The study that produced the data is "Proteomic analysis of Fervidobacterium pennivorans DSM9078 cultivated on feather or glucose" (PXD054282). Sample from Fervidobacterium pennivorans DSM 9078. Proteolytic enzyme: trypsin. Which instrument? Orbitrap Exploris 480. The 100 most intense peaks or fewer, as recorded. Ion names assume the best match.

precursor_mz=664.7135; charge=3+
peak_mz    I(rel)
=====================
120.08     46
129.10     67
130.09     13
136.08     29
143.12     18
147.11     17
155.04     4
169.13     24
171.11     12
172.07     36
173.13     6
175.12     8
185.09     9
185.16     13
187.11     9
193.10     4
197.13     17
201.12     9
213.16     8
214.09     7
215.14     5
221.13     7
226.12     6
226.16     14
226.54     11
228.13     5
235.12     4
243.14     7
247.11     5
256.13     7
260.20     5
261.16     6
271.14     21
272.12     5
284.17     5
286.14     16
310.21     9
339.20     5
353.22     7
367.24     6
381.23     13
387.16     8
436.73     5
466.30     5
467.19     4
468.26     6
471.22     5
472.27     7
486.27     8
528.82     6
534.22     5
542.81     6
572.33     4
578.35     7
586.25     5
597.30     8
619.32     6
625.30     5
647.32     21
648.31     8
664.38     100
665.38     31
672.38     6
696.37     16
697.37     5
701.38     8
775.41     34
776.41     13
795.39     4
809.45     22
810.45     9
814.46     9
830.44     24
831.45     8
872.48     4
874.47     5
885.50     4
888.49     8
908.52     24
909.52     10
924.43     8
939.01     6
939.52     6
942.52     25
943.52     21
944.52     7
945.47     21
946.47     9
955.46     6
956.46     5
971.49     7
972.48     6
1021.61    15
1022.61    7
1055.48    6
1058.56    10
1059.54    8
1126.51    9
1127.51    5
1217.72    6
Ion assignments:
120.08: imm F
129.10: y1-H2O+
130.09: y1-NH3+
147.11: y1+
226.12: y4-NH3++
284.17: y2+
310.21: internal PVL
381.23: y3+
387.16: b3+
436.73: b7++
468.26: y4+
486.27: b8++
542.81: b9++
597.30: y5+
619.32: a5+
647.32: b5+
648.31: b5+ isotope
696.37: y6+
697.37: y6+ isotope
775.41: b6+
776.41: b6+ isotope
809.45: y7+
810.45: y7+ isotope
908.52: y8+
909.52: y8+ isotope
1021.61: y9+
1022.61: y9+ isotope
1217.72: y11+
Suggested sequence: RDDFLKPVLVIVESPHK
Reliability: very strong
Other candidates: none found
Mass error: -0.9 ppm | Matched intensity: 35% | From protein: Reverse gyrase (rgy, H9UDK4) | Residues whose order the peaks leave open: R1-D3, F4-L5